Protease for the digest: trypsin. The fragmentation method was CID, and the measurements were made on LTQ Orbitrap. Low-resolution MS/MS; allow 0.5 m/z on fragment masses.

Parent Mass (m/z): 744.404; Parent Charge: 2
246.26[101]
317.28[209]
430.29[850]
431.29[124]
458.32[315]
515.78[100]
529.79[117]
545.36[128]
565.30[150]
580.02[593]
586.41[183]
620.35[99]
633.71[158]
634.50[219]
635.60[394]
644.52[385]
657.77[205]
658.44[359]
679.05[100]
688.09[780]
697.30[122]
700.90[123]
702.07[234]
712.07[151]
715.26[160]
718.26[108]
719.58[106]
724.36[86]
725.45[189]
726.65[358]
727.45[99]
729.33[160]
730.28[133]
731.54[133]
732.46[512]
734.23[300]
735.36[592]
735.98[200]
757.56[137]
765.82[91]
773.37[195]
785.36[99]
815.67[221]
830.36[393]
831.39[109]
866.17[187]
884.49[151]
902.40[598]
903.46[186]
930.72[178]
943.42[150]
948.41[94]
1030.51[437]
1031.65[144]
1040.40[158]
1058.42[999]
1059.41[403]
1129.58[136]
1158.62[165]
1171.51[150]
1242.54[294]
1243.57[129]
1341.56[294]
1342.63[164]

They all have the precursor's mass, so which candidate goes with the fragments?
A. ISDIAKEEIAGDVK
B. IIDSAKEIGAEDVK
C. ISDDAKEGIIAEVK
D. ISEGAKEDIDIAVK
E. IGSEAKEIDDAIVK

The answer is ISEGAKEDIDIAVK, option D.

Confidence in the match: 99%
What each peak is: y2 = 246.26 | y3 = 317.28 | y4 = 430.29 | y4 13C = 431.29 | b5 = 458.32 | y9++ = 515.78 | y5 = 545.36 | y11++ = 580.02 | b11++ or b6 = 586.41 | y12++ = 644.52 | y6 = 658.44 | y13++ = 688.09 | b7-H2O = 697.30 | b7 = 715.26 | precursor-H2O++ = 735.36 | y7 = 773.37 | b8 = 830.36 | b8 13C = 831.39 | y8 = 902.40 | y8 13C = 903.46 | b9 = 943.42 | y9 = 1030.51 | y9 13C = 1031.65 | b10-H2O = 1040.40 | b10 = 1058.42 | b10 13C = 1059.41 | y11 = 1158.62 | b11 = 1171.51 | b12 = 1242.54 | b12 13C = 1243.57 | b13 = 1341.56 | b13 13C = 1342.63